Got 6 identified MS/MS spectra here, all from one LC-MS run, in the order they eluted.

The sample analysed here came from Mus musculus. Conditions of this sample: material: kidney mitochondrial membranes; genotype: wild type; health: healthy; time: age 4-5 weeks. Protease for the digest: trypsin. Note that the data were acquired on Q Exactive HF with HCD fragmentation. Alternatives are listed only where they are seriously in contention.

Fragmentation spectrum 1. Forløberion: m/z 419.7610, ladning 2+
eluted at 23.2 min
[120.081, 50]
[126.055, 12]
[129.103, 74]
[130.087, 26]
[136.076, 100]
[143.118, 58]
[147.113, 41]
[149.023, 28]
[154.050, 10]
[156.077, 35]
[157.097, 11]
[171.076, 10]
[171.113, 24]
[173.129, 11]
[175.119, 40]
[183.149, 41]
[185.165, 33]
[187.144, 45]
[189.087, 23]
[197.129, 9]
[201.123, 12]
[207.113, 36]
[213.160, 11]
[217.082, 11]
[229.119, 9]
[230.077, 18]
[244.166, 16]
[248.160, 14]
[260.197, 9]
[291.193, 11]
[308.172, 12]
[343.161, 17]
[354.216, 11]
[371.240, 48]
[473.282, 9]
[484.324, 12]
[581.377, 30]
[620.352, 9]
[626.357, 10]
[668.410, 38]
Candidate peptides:
  AVSPLPVR [0.99]
Precursor error: +0.2 ppm
Share of listed intensity explained: 26%
Bonds covered: 5 of 7
Observed mass: 837.507 Da
Specificity: one end was not made by the enzyme
Order not fixed by the main ion series: A1-V2, P6-V7
Labelled peaks: {"y1": 175.119, "y3": 371.240, "y4": 484.324, "y5": 581.377, "y5 2+": 291.193, "y6": 668.410, "b2": 171.113, "y3-NH3": 354.216, "a2": 143.118}

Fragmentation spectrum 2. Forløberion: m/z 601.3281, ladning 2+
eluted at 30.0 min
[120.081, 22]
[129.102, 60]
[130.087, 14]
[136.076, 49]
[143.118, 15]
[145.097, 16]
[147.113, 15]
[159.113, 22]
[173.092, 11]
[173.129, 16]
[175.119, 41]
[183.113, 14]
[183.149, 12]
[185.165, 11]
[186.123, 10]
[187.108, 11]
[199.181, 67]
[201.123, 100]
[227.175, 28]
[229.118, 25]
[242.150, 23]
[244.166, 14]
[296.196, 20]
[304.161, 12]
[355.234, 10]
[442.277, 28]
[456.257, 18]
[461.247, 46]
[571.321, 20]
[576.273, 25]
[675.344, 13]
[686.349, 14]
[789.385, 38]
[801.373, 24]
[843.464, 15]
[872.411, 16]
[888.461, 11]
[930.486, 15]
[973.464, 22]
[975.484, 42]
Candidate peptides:
  LLSVNVDGTQR [0.99]
Precursor error: -3.8 ppm
Share of listed intensity explained: 33%
Bonds covered: 7 of 10
Observed mass: 1200.642 Da
Specificity: one end was not made by the enzyme
Order not fixed by the main ion series: G8-Q10
Labelled peaks: {"y1": 175.119, "y4": 461.247, "y5": 576.273, "y6": 675.344, "y7": 789.385, "y8": 888.461, "y9": 975.484, "b2": 227.175, "b3-H2O": 296.196, "a2": 199.181}

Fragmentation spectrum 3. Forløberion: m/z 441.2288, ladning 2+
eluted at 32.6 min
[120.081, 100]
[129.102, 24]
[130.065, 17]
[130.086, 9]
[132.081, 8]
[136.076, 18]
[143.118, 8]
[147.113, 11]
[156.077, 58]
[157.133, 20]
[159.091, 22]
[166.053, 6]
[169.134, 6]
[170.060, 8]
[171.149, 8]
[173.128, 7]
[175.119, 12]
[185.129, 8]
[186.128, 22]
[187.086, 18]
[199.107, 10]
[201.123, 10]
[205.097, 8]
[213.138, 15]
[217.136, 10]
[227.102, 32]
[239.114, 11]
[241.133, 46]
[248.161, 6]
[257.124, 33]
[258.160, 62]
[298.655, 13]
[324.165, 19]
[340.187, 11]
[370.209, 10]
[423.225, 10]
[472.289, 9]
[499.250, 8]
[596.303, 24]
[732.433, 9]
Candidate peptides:
  WVPEITH [0.99]
Precursor error: -1.4 ppm
Share of listed intensity explained: 34%
Bonds covered: 5 of 6
Observed mass: 880.443 Da
Specificity: one end was not made by the enzyme
Order not fixed by the main ion series: W1-V2
Labelled peaks: {"y1": 156.077, "y2": 257.124, "y3": 370.209, "y4": 499.250, "y5": 596.303, "y5 2+": 298.655, "y2-H2O": 239.114, "a2": 258.160, "internal PEI": 340.187, "imm. W": 159.091}

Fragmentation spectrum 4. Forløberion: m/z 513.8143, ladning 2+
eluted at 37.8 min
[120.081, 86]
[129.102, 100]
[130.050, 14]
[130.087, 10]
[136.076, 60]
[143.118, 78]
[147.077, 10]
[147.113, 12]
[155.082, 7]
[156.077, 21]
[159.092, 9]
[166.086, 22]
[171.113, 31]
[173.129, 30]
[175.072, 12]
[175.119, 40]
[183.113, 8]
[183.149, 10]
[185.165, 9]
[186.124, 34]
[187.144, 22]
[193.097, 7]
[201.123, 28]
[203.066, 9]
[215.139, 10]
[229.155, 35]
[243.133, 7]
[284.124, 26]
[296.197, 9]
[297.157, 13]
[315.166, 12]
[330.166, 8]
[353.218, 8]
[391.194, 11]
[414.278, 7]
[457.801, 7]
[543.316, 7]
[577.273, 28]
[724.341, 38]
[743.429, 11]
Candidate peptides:
  AVISLEGKPL [0.85]
Precursor error: +1.9 ppm
Share of listed intensity explained: 19%
Bonds covered: 4 of 9
Observed mass: 1025.614 Da
Specificity: one end was not made by the enzyme
Order not fixed by the main ion series: A1-V2, S4-L5, E6-K8, P9-L10
Labelled peaks: {"y2": 229.155, "y5": 543.316, "y7": 743.429, "b2": 171.113, "b4-H2O": 353.218, "a2": 143.118}

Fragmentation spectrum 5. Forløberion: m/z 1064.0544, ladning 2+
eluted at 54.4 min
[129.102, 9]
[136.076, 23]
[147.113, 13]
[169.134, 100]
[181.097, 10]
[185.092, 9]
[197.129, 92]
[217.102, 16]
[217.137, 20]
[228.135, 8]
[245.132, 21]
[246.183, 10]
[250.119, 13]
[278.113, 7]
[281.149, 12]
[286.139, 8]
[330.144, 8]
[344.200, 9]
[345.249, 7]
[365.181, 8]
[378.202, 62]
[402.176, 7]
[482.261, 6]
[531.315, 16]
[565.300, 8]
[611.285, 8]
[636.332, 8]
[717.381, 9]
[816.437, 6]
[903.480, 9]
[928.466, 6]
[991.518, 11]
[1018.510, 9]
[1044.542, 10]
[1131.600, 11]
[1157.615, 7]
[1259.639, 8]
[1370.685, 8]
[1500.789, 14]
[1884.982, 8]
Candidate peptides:
  MLVQDKTEVLNYTTIPVY [0.90]
Precursor error: -1.3 ppm
Share of listed intensity explained: 28%
Bonds covered: 8 of 17
Observed mass: 2126.094 Da
Specificity: one end was not made by the enzyme
Order not fixed by the main ion series: M1-L2, Q4-T7, E8-V9, Y12-I15, V17-Y18
Labelled peaks: {"y2": 281.149, "y3": 378.202, "b2": 245.132, "b3": 344.200, "b7": 816.437, "b9": 1044.542, "b10": 1157.615, "b11 2+": 636.332, "a2": 217.137, "imm. Y": 136.076}

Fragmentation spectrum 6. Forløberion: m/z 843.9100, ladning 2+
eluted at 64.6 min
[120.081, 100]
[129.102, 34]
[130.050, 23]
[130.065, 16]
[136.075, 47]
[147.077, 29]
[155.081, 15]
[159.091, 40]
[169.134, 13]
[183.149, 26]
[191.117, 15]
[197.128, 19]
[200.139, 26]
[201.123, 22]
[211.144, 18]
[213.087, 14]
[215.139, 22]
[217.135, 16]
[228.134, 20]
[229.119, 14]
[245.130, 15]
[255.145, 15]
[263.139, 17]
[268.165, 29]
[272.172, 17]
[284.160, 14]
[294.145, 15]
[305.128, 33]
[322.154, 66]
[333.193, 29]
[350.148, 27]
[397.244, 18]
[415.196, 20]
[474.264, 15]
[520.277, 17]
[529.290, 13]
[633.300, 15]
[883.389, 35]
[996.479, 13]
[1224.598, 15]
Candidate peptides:
  WYLDLISYGQDWK [0.99]
Precursor error: -2.1 ppm
Share of listed intensity explained: 33%
Bonds covered: 6 of 12
Observed mass: 1685.805 Da
Specificity: one end was not made by the enzyme
Order not fixed by the main ion series: W1-Y2, D4-L5, S7-Y8, G9-D11, W12-K13
Labelled peaks: {"y2": 333.193, "y5": 633.300, "y7": 883.389, "y8": 996.479, "y10": 1224.598, "b2": 350.148, "y1-H2O": 129.102, "a2": 322.154, "imm. Y": 136.075, "imm. W": 159.091}